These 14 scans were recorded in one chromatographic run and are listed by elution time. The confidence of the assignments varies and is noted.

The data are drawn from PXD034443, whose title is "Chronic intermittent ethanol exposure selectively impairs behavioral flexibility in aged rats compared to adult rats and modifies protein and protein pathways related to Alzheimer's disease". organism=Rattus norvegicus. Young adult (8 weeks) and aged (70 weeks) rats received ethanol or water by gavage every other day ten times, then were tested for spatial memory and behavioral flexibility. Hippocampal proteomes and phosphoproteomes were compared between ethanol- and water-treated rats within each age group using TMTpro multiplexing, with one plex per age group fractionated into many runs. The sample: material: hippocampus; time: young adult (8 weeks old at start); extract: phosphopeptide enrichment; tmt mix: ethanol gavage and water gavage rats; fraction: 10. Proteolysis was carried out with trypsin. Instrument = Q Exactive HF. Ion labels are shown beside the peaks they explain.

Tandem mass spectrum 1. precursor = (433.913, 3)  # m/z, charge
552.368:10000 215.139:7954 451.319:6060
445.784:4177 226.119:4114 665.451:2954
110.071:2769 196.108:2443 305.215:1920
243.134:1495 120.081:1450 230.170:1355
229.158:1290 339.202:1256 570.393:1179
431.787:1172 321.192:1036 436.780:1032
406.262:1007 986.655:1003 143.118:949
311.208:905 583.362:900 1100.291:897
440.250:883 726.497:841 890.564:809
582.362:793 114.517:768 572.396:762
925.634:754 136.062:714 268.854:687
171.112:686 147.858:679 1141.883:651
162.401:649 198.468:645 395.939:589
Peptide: unknown

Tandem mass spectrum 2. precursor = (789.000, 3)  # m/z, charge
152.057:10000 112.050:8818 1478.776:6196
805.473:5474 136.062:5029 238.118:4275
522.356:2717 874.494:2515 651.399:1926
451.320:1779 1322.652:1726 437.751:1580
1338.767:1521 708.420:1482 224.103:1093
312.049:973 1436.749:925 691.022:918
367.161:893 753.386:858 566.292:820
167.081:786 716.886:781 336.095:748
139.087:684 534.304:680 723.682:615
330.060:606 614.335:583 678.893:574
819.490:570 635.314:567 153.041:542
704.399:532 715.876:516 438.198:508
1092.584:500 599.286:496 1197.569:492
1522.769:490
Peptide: none found

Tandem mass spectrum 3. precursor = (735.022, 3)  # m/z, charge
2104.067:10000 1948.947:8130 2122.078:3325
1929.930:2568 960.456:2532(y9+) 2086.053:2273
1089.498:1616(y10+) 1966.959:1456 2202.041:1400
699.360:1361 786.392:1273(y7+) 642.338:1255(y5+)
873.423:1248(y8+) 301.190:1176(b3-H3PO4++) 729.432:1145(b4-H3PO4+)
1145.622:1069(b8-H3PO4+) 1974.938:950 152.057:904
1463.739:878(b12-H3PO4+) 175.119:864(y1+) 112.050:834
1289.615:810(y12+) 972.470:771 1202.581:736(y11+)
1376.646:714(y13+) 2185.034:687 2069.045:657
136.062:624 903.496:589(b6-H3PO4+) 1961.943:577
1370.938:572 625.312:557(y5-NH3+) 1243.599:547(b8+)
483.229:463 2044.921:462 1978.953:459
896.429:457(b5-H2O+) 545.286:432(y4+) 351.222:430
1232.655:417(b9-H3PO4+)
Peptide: (+304.21)-RAS(+79.97)QSSLESSSGPPC(+57.02)IR
Probability correct: 0.99
Could also be: none
Modifications: a TMTpro tag on the N-terminus, phosphorylation on S3 and carbamidomethylation on C15 | Elemental formula: C80[13C]7H149N26[15N]2O34PS | Organism: Rattus norvegicus | Order not fixed by the main ion series: R1-Q4, S11-G12, P14-I16

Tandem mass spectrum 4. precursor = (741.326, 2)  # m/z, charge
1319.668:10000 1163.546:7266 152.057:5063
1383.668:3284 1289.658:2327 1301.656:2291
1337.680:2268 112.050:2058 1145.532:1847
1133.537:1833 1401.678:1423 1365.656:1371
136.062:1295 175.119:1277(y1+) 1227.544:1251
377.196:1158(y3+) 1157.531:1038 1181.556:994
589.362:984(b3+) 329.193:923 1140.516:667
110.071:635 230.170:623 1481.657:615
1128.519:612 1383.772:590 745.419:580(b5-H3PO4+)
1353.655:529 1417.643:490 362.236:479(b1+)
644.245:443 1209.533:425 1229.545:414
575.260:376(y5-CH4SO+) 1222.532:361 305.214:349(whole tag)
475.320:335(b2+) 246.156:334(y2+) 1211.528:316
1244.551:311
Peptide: (+304.21)-GLNS(+79.97)SM(+15.99)DMAR
Probability correct: 0.45
Could also be: (+304.21)-GLNSS(+79.97)M(+15.99)DMAR (0.45)
Same sequence; the site is what is uncertain.
Organism: Rattus norvegicus

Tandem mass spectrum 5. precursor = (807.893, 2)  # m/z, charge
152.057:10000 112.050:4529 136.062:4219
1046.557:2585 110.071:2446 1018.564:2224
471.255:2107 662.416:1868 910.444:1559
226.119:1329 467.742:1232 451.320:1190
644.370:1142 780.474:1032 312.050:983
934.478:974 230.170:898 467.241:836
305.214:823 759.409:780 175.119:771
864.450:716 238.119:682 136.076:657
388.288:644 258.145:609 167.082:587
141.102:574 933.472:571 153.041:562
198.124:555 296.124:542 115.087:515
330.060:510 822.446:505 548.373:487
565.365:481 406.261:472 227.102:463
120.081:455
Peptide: no reliable match

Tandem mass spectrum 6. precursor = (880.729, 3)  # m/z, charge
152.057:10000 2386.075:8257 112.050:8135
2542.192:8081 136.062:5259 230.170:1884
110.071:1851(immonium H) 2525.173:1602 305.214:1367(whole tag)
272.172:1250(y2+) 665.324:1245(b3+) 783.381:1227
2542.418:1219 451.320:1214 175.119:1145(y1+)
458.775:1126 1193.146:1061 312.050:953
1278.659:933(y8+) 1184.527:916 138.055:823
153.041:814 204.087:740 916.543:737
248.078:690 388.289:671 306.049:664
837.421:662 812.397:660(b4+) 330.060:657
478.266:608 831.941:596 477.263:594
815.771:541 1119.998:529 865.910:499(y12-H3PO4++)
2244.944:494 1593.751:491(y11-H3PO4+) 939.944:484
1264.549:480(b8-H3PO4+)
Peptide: (+304.21)-MNDFHMS(+79.97)DDEEK(+304.21)NSPR
Probability correct: 0.85
Could also be: (+304.21)-MNDFHMSDDEEK(+304.21)NS(+79.97)PR (0.05)
Same sequence; the site is what is uncertain.
Modifications: a TMTpro tag on the N-terminus, phosphorylation on S7 and a TMTpro tag on K12 | Elemental formula: C94[13C]14H169N26[15N]4O40PS2 | Order not fixed by the main ion series: M1-D3, H5-D8, D9-S14

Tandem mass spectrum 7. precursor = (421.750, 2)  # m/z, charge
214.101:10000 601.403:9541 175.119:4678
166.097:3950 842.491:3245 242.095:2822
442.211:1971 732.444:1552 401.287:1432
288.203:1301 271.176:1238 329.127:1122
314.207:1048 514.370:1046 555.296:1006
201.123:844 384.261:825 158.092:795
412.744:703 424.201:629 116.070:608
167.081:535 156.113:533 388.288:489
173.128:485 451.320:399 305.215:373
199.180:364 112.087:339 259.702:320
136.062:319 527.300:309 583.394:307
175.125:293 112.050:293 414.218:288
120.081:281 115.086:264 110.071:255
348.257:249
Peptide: none found

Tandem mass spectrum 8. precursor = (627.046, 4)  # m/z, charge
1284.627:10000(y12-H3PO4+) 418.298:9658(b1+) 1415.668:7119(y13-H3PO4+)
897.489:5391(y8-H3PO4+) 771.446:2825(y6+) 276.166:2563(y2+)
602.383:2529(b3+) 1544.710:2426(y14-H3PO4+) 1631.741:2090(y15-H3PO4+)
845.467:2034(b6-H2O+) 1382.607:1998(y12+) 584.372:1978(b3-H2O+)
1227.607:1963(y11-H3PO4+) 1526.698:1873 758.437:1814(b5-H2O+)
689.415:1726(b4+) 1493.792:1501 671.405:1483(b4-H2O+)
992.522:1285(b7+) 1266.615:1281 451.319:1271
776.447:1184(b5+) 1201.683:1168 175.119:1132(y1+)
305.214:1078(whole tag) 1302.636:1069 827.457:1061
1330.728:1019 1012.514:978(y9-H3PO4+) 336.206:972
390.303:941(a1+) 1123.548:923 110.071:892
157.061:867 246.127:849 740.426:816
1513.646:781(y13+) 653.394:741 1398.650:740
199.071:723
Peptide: (+304.21)-LPSSSSEMGSQDGS(+79.97)PLRETR
Probability correct: 0.98
Could also be: none
Modifications: a TMTpro tag on the N-terminus and phosphorylation on S14 | Elemental formula: C92[13C]7H167N28[15N]2O41PS | Organism: Rattus norvegicus | Order not fixed by the main ion series: P2-S3, S6-E7, G9-S14, P15-E18

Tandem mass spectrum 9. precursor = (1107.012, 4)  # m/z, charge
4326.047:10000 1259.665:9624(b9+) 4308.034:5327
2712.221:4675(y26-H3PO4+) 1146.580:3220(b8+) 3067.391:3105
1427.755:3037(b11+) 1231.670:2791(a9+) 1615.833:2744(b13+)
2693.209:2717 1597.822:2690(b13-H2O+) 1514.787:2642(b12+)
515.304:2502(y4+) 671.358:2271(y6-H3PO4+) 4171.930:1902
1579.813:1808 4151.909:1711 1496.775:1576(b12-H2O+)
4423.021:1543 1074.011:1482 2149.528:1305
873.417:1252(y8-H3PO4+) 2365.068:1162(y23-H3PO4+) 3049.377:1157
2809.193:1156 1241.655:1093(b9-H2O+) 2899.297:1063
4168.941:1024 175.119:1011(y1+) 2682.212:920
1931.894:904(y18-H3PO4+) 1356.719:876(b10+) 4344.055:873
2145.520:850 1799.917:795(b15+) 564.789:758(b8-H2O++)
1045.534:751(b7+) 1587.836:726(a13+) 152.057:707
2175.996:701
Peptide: (+304.21)-SRGEHSSTLPASTPSYTSGTSPTSLSSLEEDSDSS(+79.97)PSRR
Probability correct: 0.75
Could also be: (+304.21)-SRGEHSSTLPASTPSYTSGTSPTSLSSLEEDSDS(+79.97)SPSRR (0.15)
Same sequence; the site is what is uncertain.
Organism: Rattus norvegicus

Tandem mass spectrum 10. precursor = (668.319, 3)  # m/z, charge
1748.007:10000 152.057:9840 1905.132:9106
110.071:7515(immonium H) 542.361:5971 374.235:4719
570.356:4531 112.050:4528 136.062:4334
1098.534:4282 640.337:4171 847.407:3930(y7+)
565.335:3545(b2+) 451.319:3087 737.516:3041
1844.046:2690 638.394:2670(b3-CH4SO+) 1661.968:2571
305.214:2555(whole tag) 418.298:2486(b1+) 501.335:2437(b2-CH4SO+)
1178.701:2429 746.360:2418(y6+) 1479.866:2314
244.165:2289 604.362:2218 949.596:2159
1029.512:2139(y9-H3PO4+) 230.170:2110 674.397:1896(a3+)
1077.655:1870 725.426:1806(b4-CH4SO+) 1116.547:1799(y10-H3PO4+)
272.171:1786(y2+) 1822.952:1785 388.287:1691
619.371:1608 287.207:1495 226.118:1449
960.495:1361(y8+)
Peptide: (+304.21)-LM(+15.99)HSSS(+79.97)LTNSC(+57.02)IPR
Probability correct: 0.80
Could also be: (+304.21)-LM(+15.99)HSS(+79.97)SLTNSC(+57.02)IPR (0.15)
Same sequence; the site is what is uncertain.

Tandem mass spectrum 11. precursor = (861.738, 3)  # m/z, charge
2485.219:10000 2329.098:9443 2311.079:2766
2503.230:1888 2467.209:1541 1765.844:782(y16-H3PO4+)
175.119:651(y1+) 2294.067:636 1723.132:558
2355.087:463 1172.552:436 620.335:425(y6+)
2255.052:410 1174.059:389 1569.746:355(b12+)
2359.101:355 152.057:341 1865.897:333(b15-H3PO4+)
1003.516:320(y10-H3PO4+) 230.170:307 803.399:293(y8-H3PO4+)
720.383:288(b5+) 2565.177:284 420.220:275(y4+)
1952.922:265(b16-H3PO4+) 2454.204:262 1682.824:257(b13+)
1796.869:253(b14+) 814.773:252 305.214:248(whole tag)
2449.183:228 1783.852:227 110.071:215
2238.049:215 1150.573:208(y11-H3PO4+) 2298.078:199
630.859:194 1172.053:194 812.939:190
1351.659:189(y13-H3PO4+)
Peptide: (+304.21)-GVSGDREENSFSLNS(+79.97)SISSAR
Probability correct: 0.98
Could also be: none
Modifications: a TMTpro tag on the N-terminus and phosphorylation on S15 | Elemental formula: C96[13C]7H169N30[15N]2O43P | Organism: Rattus norvegicus | Order not fixed by the main ion series: G1-D5, R6-S12, S16-I17, S18-A20

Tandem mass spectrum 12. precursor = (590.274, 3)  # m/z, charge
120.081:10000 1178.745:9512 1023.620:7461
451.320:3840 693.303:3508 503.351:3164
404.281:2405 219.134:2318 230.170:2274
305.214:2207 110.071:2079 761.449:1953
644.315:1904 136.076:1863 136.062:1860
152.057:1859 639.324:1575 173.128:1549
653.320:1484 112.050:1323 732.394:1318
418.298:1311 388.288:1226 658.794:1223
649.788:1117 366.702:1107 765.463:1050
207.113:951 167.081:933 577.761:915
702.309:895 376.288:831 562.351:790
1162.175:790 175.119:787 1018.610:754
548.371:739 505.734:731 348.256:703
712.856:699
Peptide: no peptide assigned

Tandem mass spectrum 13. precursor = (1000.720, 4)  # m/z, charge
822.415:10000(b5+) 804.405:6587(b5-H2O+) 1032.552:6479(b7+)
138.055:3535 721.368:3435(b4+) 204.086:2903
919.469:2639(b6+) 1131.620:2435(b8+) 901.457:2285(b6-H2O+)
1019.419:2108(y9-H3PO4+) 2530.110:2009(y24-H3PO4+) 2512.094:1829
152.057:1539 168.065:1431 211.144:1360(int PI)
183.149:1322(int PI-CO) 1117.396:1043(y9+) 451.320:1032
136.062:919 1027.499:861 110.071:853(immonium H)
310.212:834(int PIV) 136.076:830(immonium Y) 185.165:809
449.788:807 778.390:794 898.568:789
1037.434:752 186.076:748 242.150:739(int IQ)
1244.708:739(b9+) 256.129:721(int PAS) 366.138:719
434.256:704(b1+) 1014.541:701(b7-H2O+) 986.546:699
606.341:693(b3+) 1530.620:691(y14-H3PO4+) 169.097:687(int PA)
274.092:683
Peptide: (+304.21)-EATDTPIVIQPASATETTQLTADSHPS(+79.97)YHTDGFN
Probability correct: 0.55
Could also be: (+304.21)-EATDTPIVIQPASATETTQLTADSHPSYHT(+79.97)DGFN (0.25); (+304.21)-EATDTPIVIQPASATETTQLTADS(+79.97)HPSYHTDGFN (0.05)
Same sequence; the site is what is uncertain.
Organism: Rattus norvegicus

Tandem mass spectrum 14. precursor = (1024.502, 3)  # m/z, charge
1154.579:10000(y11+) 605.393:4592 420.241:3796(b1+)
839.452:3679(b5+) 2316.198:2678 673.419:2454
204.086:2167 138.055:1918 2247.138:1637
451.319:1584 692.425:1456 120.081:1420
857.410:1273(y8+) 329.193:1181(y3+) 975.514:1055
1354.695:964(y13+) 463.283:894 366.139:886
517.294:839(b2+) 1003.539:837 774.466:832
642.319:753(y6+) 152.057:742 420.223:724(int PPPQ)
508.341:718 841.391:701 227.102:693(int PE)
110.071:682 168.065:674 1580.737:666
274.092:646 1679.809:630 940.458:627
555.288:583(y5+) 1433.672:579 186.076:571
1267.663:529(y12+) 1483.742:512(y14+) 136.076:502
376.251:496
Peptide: (+304.21)-DPPPQPS(+79.97)LGDSLESIPSLSQSPEPGR
Probability correct: 0.75
Could also be: (+304.21)-DPPPQPSLGDS(+79.97)LESIPSLSQSPEPGR (0.15)
Same sequence; the site is what is uncertain.
Organism: Rattus norvegicus